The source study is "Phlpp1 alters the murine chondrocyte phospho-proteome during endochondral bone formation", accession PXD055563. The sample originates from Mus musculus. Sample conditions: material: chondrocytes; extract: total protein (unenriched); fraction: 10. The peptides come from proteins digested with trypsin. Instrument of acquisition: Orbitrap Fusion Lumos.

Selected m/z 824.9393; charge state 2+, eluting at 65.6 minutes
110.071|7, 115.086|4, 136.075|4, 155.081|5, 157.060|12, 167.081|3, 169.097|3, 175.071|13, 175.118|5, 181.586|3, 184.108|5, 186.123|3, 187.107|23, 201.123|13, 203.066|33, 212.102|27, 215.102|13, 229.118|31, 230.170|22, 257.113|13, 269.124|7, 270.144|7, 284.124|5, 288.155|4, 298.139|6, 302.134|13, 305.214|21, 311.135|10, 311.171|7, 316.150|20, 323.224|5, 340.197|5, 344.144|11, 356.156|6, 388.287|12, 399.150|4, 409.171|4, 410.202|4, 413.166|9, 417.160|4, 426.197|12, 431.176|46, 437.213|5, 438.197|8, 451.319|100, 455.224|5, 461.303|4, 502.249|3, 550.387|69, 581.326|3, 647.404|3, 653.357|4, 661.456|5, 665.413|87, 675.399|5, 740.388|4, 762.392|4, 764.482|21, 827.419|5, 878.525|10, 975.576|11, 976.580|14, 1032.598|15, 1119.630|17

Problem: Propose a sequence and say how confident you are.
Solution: SDIDVSGPNVDVK[+304.2071], 0.99

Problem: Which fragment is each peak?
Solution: 155.081 (int GP) | 169.097 (int VS-H2O) | 175.071 (a2) | 184.108 (int PN-CO) | 187.107 (int VS) | 201.123 (int DI-CO) | 203.066 (b2) | 212.102 (int PN) | 215.102 (int DV) | 229.118 (int DI) | 269.124 (int GPN) | 284.124 (int DVS-H2O) | 288.155 (a3) | 298.139 (b3-H2O) | 302.134 (int DVS) | 305.214 (cleaved tag) | 311.171 (int PNV) | 316.150 (b3) | 344.144 (int DID) | 356.156 (int SGPN) | 413.166 (b4-H2O) | 426.197 (int PNVD) | 431.176 (b4) | 451.319 (y1) | 550.387 (y2) | 647.404 (y3-H2O) | 665.413 (y3) | 764.482 (y4) | 878.525 (y5) | 975.576 (y6) | 976.580 (y6 isotope) | 1032.598 (y7) | 1119.630 (y8)